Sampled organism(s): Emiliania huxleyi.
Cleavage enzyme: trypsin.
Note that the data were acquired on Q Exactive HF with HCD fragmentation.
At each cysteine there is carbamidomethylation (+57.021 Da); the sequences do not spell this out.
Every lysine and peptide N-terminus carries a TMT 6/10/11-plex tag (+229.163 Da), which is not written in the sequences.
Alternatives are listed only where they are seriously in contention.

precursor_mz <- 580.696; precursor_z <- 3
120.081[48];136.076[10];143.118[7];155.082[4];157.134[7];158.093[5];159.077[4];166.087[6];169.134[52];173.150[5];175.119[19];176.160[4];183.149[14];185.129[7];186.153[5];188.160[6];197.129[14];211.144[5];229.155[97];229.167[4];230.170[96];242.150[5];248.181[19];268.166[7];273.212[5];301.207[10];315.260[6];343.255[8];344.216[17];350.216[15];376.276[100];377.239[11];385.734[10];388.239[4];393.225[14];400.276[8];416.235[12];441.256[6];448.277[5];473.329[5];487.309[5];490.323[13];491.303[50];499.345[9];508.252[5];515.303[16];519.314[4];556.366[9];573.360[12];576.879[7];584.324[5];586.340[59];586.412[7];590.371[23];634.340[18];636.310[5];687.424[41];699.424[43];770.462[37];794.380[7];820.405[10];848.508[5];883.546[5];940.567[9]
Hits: {"GEVALALGLPVDK": "very strong"}
Molecular formula: C74[13C]8H140N16[15N]2O22 | Intensity explained: 48% | Cleavages seen: 11 of 12 | Precursor neutral mass: 1739.066 Da | Residues the ladder does not order: G1-E2
Assigned peaks: 376.276: y1, 491.303: y2, 590.371: y3, 687.424: y4, 344.216: y4++, 416.235: b2, 515.303: b3, 586.340: b4, 699.424: b5, 770.462: b6, 883.546: b7, 940.567: b8, 388.239: a2, 487.309: a3, 242.150: int. ALG, 268.166: int. GLP, 230.170: tag ion